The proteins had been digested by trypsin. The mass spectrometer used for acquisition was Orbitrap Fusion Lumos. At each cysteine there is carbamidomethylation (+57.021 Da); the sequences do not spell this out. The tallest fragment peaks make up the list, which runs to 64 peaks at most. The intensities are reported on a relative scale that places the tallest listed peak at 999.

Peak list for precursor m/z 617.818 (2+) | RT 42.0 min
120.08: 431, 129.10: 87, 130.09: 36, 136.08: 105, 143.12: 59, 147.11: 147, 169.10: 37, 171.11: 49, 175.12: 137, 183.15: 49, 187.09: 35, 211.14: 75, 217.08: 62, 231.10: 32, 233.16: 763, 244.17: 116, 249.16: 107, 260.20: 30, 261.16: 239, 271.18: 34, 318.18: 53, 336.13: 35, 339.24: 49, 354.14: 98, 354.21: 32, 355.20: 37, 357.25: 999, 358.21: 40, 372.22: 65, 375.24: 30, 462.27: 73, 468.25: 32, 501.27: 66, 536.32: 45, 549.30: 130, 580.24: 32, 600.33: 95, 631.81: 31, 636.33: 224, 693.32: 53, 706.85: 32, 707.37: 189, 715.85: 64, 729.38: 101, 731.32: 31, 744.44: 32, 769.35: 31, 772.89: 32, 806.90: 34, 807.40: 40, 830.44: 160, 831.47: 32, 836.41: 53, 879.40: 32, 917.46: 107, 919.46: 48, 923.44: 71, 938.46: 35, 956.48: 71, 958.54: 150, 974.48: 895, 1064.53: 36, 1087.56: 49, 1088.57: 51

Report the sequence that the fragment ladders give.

The 2+ precursor at m/z 617.818 corresponds to a neutral mass of 1233.621 Da.

y ions: C-terminus first, starting mass water plus a proton (19.018):
y1 147.11: +128.09 = K
y2 244.17: +97.06 = P
y3 372.22: +128.05 = Q
y4 501.27: +129.05 = E
y5 600.33: +99.06 = V
y6 729.38: +129.05 = E
y8 917.46: +188.08 = a mass that would fit G + M, or S + T
y9 974.48: +57.02 = G
y10 1087.56: +113.08 = L/I
From the last y ion up to MH+: 147.07 = F

We read the b series from the N-terminus, starting from a proton (1.007):
b2 261.16: +260.15 = a mass that would fit F + L/I
b3 318.18: +57.02 = G

These steps get as far as FLG[188.08 Da]EVEQPK, leaving the gaps open. I and L are not distinguished.

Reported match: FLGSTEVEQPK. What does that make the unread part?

Gap 188.08 -> ST (188.080)
Total: 1233.624 Da calculated, 1233.621 Da from the precursor.

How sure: 0.99
Fragment ions:
mz,ion
147.11,y1
244.17,y2
372.22,y3
501.27,y4
600.33,y5
729.38,y6
917.46,y8
974.48,y9
1087.56,y10
261.16,b2
318.18,b3
129.10,y1-H2O
130.09,y1-NH3
354.21,y3-H2O
355.20,y3-NH3
956.48,y9-H2O
233.16,a2
143.12,int(LG-CO)
171.11,int(LG)
231.10,int(TE)
120.08,imm F
1088.57,y10 M+1